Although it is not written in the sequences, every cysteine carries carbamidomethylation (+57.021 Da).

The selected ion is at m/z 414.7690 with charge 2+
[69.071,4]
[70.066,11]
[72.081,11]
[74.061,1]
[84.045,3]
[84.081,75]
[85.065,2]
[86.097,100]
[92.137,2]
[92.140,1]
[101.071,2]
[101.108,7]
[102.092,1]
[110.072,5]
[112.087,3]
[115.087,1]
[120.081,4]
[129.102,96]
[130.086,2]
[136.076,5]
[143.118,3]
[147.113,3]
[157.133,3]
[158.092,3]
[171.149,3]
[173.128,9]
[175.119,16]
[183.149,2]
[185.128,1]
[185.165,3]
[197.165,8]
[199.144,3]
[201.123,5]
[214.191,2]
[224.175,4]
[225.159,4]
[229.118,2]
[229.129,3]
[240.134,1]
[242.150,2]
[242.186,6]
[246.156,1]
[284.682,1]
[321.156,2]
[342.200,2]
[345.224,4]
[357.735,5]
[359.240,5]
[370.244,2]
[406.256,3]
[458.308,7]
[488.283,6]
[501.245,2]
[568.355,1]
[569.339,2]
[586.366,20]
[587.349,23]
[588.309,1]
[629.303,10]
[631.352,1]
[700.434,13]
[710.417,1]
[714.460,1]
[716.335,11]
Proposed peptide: KLVEIAR
P(correct): 99%
Mods: none; Formula: C37H69N11O10; Calculated monoisotopic mass: 827.5229 Da; Mass error: +0.7 ppm; Cleavages seen: 6 of 6; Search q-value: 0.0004; From protein: Argininosuccinate synthase (argG, C7GEI5); Residues: 100-106; Order taken from the database: none
Marked peaks: 86.10 is Imm-L/I, 84.08 is Imm-K-NH3, 587.35 is y5, 175.12 is y1, 700.43 is y6, 72.08 is Imm-V, 101.11 is a1, 488.28 is y4, 242.19 is b2, 359.24 is y3, 225.16 is b2-NH3, 224.18 is b2-H2O, 84.05 is Imm-E-H2O, 406.26 is p-NH3 2+, 112.09 is Imm-R-NH3, 158.09 is y1-NH3, 229.13 is y2-NH3, 569.34 is y5-H2O, 214.19 is a2, 342.20 is internal LVE, 246.16 is y2

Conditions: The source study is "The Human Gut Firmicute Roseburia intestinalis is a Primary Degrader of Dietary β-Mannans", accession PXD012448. Derived from Roseburia intestinalis L1-82. Proteins were cut into peptides with trypsin. Instrument: Q Exactive; fragmentation: HCD.